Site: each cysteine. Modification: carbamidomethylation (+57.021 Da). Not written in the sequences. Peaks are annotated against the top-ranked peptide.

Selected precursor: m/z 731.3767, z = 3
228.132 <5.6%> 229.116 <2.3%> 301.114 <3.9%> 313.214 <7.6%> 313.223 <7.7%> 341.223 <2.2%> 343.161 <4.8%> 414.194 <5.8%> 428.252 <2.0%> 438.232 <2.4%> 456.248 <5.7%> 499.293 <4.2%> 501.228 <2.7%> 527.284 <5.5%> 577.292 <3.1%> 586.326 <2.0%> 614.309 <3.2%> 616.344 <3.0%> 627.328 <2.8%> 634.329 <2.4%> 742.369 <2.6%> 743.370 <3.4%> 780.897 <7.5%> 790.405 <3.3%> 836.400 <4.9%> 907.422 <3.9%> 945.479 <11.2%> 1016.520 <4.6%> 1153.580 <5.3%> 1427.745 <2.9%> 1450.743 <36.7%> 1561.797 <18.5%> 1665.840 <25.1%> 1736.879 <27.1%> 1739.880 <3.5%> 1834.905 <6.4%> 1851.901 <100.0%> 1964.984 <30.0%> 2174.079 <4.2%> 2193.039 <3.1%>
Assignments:
616.344 y6
945.479 y9
1016.520 y10
1153.580 y11
577.292 y11(2+)
1450.743 y14
1665.840 y16
1736.879 y17
1851.901 y18
1964.984 y19
228.132 b3
341.223 b4
456.248 b5
527.284 b6
614.309 b7
742.369 b8
1561.797 y15-17
780.897 y15-18(2+)
1834.905 y18-17
438.232 b5-18
1427.745 b15-18
313.223 a4
428.252 a5
229.116 internal ID
First choice: GGLIDASQPTVHAPTMGEALAR (0.90)
Modified residues: none | Chemical formula: C93H154N28O31S | Calculated monoisotopic mass: 2191.1056 Da | Error: +1.2 ppm | Bond coverage: 10 of 21 | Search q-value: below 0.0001 | Taxon: Caulobacter vibrioides | Observed mass: 2191.108 Da

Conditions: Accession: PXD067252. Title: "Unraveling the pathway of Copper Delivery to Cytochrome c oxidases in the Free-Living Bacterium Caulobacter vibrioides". The sample originates from Caulobacter vibrioides NA1000. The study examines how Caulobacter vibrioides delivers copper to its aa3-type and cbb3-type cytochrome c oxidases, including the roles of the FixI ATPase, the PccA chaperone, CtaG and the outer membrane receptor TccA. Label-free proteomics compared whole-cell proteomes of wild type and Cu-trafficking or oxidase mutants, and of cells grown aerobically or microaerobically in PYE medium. Digest: trypsin. Data were collected on timsTOF Pro.